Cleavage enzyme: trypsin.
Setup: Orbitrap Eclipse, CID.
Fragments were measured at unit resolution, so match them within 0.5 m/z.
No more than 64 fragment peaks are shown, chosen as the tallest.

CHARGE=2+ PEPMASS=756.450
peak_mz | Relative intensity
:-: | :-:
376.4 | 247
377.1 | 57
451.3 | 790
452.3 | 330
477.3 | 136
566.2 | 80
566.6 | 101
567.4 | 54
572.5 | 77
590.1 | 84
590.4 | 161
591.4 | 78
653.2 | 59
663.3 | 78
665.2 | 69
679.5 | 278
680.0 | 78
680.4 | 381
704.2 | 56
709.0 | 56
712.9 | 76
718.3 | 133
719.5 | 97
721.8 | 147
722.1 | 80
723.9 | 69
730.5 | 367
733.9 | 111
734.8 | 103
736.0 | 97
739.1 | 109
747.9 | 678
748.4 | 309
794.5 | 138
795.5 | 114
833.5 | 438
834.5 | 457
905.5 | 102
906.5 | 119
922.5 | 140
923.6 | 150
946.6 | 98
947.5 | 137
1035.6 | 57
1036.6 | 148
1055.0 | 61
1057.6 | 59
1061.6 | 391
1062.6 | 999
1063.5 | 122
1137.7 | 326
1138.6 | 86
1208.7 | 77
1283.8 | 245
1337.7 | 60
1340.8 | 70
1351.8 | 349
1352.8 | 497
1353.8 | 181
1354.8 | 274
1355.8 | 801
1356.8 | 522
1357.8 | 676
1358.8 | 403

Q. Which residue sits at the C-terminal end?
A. K, lysine.

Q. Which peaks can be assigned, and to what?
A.
451.3,y1 +K[TMTpro]
566.6,y2 +D
679.5,y3 +L
794.5,y4 +D
922.5,y5 +Q
1035.6,y6 +I
376.4,b1 +[TMTpro]-A
477.3,b2 +T
590.4,b3 +I
718.3,b4 +Q
833.5,b5 +D
946.6,b6 +L
1061.6,b7 +D
905.5,y5-NH3
572.5,b3-H2O
747.9,p-H2O²⁺
452.3,y1 13C
591.4,b3 13C

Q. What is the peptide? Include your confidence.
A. [TMTpro]-ATIQDLDK[TMTpro]
Assignment confidence: high, 99%

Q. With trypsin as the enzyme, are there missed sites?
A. No missed cleavages.

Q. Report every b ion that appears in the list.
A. b1, b2, b3, b4, b5, b6 and b7.

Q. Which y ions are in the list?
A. y1, y2, y3, y4, y5 and y6.